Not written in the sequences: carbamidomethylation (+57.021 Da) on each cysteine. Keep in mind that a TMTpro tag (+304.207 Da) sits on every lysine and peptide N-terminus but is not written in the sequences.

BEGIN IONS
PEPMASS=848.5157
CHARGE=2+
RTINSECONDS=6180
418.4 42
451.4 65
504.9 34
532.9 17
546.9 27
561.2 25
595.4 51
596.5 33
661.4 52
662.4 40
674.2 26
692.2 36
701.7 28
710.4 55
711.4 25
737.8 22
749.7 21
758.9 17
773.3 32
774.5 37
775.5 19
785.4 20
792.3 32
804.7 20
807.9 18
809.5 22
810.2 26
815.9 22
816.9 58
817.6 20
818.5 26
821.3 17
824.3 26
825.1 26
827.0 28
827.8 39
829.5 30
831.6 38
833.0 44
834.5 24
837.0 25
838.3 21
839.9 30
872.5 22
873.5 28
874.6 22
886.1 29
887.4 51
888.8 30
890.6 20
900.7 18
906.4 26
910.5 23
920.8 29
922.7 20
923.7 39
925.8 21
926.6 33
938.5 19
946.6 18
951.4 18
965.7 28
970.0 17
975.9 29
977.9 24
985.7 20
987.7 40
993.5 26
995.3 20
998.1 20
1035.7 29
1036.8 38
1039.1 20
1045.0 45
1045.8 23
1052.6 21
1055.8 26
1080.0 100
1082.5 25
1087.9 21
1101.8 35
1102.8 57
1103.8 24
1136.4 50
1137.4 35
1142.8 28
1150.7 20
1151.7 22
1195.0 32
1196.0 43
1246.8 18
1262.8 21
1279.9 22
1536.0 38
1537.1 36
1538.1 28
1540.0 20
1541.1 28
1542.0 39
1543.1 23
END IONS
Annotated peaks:
451.4 y1
595.4 y3
710.4 y4
809.5 y5
922.7 y6
1035.7 y7
1150.7 y8
418.4 b1
661.4 b3
774.5 b4
711.4 y4 M+1
775.5 b4 M+1
Peptide: IQDLLVDSGK (90%)
Elemental formula: C63[13C]14H132N14[15N]4O23; Calculated mass: 1695.0064 Da; Precursor mass error: +6.2 ppm; Matched intensity: 15%; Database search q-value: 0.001

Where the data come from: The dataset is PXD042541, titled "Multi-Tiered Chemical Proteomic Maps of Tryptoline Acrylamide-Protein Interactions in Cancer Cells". Taxonomy: Homo sapiens. The sample: strain: Ramos; material: cells. Cleavage enzyme: trypsin. Which fragmentation method? CID. Fragment tolerance: 0.5 m/z.